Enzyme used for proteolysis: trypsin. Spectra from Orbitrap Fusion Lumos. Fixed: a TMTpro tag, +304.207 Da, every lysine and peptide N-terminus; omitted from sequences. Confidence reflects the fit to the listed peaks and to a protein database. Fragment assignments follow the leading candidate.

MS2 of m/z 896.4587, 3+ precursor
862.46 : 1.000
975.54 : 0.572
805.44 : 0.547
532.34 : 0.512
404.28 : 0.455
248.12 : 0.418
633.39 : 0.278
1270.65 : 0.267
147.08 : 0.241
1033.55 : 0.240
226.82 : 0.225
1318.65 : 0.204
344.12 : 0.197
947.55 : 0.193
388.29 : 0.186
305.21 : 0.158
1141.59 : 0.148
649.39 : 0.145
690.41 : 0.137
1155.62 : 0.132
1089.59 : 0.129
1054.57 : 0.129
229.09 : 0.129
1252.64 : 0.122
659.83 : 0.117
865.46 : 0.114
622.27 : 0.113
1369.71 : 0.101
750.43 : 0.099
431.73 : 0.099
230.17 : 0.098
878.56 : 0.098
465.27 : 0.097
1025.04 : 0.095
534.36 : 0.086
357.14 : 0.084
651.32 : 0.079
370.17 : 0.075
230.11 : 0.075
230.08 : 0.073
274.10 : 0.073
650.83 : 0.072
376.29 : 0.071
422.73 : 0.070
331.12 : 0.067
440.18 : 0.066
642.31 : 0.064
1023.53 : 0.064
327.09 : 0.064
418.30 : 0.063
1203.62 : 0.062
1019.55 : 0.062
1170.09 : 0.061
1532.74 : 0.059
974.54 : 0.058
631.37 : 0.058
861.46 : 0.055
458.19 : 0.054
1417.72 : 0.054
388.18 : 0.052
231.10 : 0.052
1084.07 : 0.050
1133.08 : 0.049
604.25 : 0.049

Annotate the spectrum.
862.46 b6, 975.54 b7, 805.44 b5, 532.34 b2, 404.28 b1, 248.12 y2, 633.39 b3, 1270.65 y9, 147.08 y1, 1033.55 b14(2+), 1318.65 b10, 344.12 internal NND, 947.55 a7, 305.21 cleaved tag, 1141.59 b16(2+), 649.39 internal DTK, 690.41 b4, 1155.62 y8, 1089.59 b8, 1054.57 y7, 229.09 internal NN, 1252.64 y9-H2O, 622.27 y6, 1369.71 y10, 750.43 internal DTKT, 1025.04 b14-NH3(2+), 534.36 internal TK, 230.11 y2-H2O, 230.08 internal ND, 274.10 internal TGD, 376.29 a1, 331.12 internal TGDG, 1203.62 b9, 1170.09 b17(2+), 1532.74 b12, 631.37 internal DTK-H2O, 1417.72 b11, 388.18 y4-H2O, 231.10 y2-NH3, 1084.07 b15(2+), 1133.08 b16-NH3(2+), 604.25 y6-H2O

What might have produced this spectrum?
VQTGDGINNDVDTKTDGTTQ (confident, 99%)

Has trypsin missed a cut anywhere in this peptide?
Cleavage did not occur after K14; the total is 1.

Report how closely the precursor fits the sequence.
The calculated m/z comes out at 896.4587, for an error of 0.0 ppm.

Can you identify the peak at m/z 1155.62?
m/z 1155.62 is identified as y8, representing the last 8 residues (TKTDGTTQ), charge 1+.